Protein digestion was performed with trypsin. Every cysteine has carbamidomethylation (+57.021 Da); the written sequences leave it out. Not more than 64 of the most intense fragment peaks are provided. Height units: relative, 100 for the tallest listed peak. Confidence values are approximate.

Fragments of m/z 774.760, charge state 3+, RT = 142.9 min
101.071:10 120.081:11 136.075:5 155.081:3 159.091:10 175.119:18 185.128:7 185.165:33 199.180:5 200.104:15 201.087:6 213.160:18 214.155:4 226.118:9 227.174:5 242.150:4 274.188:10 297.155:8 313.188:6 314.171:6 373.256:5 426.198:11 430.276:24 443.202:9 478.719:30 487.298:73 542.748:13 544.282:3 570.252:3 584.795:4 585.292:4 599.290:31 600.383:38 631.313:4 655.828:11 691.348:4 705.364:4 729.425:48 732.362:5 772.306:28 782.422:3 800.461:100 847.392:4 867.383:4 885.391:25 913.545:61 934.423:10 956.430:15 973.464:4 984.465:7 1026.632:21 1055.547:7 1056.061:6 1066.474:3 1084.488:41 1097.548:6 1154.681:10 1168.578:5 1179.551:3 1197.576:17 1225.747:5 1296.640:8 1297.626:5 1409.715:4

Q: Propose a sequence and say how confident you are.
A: VIPGAAEGSSDLAQLLAELGGVVR
Probability: 0.99

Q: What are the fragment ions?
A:
Q immonium: 101.071
internal PG: 155.081
y1: 175.119
internal LA: 185.128
a2: 185.165
internal LL-CO: 199.180
internal AQ: 200.104
internal AE: 201.087
b2: 213.160
internal QL-CO: 214.155
internal PGA: 226.118
internal LL: 227.174
internal QL: 242.150
y2: 274.188
internal PGAA: 297.155
internal LAQ: 313.188
internal LAE: 314.171
y3: 373.256
internal PGAAE: 426.198
y4: 430.276
y5: 487.298
y6: 600.383
y7: 729.425
y8: 800.461
y9: 913.545
b11: 984.465
y10: 1026.632
b12: 1097.548
y11: 1154.681
b13: 1168.578
b14: 1296.640
b15: 1409.715

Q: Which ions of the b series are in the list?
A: b2, b11, b12, b13, b14 and b15.